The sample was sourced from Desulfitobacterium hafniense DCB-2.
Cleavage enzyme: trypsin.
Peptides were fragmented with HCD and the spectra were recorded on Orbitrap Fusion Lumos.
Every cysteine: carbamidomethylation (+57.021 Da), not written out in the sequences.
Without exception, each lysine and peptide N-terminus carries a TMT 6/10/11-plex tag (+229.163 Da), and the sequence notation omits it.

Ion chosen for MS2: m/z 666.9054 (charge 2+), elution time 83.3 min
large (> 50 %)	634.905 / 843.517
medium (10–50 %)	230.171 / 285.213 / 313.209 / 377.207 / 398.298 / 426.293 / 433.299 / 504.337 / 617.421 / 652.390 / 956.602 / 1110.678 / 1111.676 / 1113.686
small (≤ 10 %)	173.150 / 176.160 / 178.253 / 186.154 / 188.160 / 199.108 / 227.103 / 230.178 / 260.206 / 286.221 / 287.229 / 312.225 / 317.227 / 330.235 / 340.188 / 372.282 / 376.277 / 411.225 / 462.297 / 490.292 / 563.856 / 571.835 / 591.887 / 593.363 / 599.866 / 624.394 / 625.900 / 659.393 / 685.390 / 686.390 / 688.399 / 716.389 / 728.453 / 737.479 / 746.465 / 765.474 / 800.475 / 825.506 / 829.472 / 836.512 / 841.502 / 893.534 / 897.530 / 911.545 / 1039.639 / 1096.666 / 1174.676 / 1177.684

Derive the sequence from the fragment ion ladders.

The neutral mass of the precursor (m/z 666.9054, 2+) is 1331.796 Da.

y series, C-terminal end first, starting from the mass of water plus a proton (19.018):
y1 376.277: +357.259 = K(+229.16)
y2 433.299: +57.022 = G
y3 504.337: +71.038 = A
y4 617.421: +113.084 = L/I
y5 746.465: +129.044 = E
y6 843.517: +97.052 = P
y7 956.602: +113.085 = L/I
Intact peptide (MH+) less the final y ion: 376.20 = M(+15.99) with the terminal +229.16

b ions read from the N-terminal end; the starting point is a proton (1.007):
b1 377.207: +376.200 = M(+15.99) with the terminal +229.16
b2 490.292: +113.085 = L/I
b4 716.389: +226.097 = maybe E + P; order not shown
b5 829.472: +113.083 = L/I
How far from the last b ion to MH+ minus water? 485.32 = maybe K(+229.16) + Q; order not shown

For the matched peptide, M[Oxidation]LPELAGK, the calculated mass is 1331.789 Da. The steps do not tell L from I, so the letters chosen there are not shown by the ladders.

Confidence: 0.99
Explained peaks: 230.171: tag ion | 340.188: internal LPE | 376.277: y1 | 377.207: b1 | 411.225: internal PELA | 426.293: b2-CH4SO | 433.299: y2 | 462.297: a2 | 490.292: b2 | 504.337: y3 | 617.421: y4 | 634.905: p-CH4SO^2+ | 652.390: b4-CH4SO | 716.389: b4 | 728.453: y5-H2O | 746.465: y5 | 765.474: b5-CH4SO | 825.506: y6-H2O | 829.472: b5 | 836.512: b6-CH4SO | 843.517: y6 | 893.534: b7-CH4SO | 956.602: y7